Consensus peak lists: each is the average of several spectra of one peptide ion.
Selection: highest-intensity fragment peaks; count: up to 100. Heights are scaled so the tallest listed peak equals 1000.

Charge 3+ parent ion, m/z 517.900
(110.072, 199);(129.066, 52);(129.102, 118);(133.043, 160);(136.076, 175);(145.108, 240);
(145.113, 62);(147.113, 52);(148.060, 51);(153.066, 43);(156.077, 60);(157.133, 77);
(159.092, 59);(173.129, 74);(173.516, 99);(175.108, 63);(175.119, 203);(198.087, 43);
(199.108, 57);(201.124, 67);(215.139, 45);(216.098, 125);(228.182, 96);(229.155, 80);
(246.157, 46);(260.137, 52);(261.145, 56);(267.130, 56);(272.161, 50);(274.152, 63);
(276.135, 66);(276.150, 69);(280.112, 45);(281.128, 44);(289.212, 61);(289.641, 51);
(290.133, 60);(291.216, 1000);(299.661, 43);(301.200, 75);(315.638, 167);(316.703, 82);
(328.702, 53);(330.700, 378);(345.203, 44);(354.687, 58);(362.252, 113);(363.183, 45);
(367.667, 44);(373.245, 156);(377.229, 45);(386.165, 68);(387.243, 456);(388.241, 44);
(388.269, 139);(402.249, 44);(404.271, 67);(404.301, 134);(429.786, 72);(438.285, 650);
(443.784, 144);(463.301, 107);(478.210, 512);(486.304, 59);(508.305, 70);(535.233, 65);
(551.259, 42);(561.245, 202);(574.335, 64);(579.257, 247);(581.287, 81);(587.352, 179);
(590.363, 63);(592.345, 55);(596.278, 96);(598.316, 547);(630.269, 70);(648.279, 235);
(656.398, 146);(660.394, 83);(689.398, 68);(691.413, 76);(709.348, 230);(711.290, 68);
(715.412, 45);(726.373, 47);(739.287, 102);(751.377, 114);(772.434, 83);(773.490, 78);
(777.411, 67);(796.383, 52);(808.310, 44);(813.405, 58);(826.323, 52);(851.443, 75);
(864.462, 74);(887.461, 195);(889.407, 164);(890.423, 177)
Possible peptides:
  [iTRAQ4plex]-MSDTC[Carbamidomethyl]SQC[Carbamidomethyl]FK[iTRAQ4plex] [confident, 99%]
Modifications: an iTRAQ 4-plex tag on the N-terminus, carbamidomethylation on C5, carbamidomethylation on C8 and an iTRAQ 4-plex tag on K10 | Chemical formula: C57[13C]6H102N16[15N]2O21S3 | Intensity explained: 38% | Cleavages seen: 9 of 9 | Order taken from the database: none
Peak labels:
133.04 → immonium C(cam)
145.11 → whole tag
276.15 → b1
291.22 → y1
299.66 → y3^2
363.18 → b2
438.29 → y2
478.21 → b3
551.26 → a4
561.25 → b4-H2O
579.26 → b4
581.29 → y3-NH3
598.32 → y3
709.35 → y4-NH3
711.29 → a5
726.37 → y4
739.29 → b5
796.38 → y5-NH3
808.31 → b6-H2O
813.41 → y5
826.32 → b6

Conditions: Sampled organism(s): Plasmodium falciparum. Fragmentation = HCD.